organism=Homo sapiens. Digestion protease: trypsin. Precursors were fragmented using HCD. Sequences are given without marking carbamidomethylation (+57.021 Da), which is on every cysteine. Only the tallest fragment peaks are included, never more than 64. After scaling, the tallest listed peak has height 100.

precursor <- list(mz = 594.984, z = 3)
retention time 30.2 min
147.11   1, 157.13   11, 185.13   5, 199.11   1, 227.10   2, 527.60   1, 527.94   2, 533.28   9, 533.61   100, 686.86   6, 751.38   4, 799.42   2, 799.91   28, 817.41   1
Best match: AIPEGEKIQGDGAQ[Deamidated]AAVK - high, 85%
Modified residues: deamidation on Q14
Monoisotopic mass: 1781.9159 Da
Bond coverage: 5 of 17
Protein match: Calcium/calmodulin-dependent protein kinase type IV (CAMK4, Q16566)
Protein positions: 371-388
Precursor neutral mass: 1781.930 Da
Residues the ladder does not order: A1-I2, G5-Q9, G10-V17
Peak identities:
| m/z | ion |
|---|---|
| 147.11 | y(1)+ |
| 157.13 | a(2)+ |
| 185.13 | b(2)+ |
| 533.61 | y(16)+++ |
| 686.86 | y(14)++ |
| 751.38 | y(15)++ |
| 799.91 | y(16)++ |
| 817.41 | y(9)+ |